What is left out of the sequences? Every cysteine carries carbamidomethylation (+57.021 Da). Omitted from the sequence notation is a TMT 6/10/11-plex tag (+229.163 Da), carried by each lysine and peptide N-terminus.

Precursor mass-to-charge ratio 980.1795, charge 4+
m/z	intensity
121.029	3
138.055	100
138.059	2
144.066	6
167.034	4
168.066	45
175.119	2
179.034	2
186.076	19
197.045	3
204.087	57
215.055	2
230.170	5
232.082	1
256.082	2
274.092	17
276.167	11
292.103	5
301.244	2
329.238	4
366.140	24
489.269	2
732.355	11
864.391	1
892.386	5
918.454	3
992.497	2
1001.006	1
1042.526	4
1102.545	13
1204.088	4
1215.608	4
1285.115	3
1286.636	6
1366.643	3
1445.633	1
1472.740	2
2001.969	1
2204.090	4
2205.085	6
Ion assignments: 175.119 [y1 +R] | 276.167 [y2 +T] | 329.238 [b1 +V] | 489.269 [b2 +C] | 732.355 [b4 +QD] | 892.386 [b5 +C] | 1215.608 [b8 +PLL] | 1286.636 [b9 +A] | 301.244 [a1] | 864.391 [a5] | 138.055 [oxonium HexNAc fragment] | 144.066 [oxonium HexNAc fragment] | 168.066 [oxonium HexNAc-2H2O] | 186.076 [oxonium HexNAc-H2O] | 204.087 [oxonium HexNAc] | 366.140 [oxonium HexHexNAc] | 1001.006 [Y0^2] | 1102.545 [Y1^2] | 1204.088 [Y2^2] | 1285.115 [Y3^2] | 2204.090 [Y1] | 230.170 [intact tag] | 2205.085 [Y1 M+1]
Interpretation: VCQDCPLLAPLNDTR, glycosylated (about 1915 Da of glycan, composition uncertain), taking the precursor as the M+2 isotope peak (0.90)

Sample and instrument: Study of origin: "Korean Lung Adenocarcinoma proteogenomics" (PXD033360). Biological source: Homo sapiens. Experimental condition: material: lung tissue; clinical group: never-smoker lung adenocarcinoma without EGFR or ALK alteration; extract: tryptic peptides, high-pH reversed-phase fraction, global proteome; fraction: 7. Enzyme used for proteolysis: trypsin. Fragmentation: HCD; instrument: Q Exactive.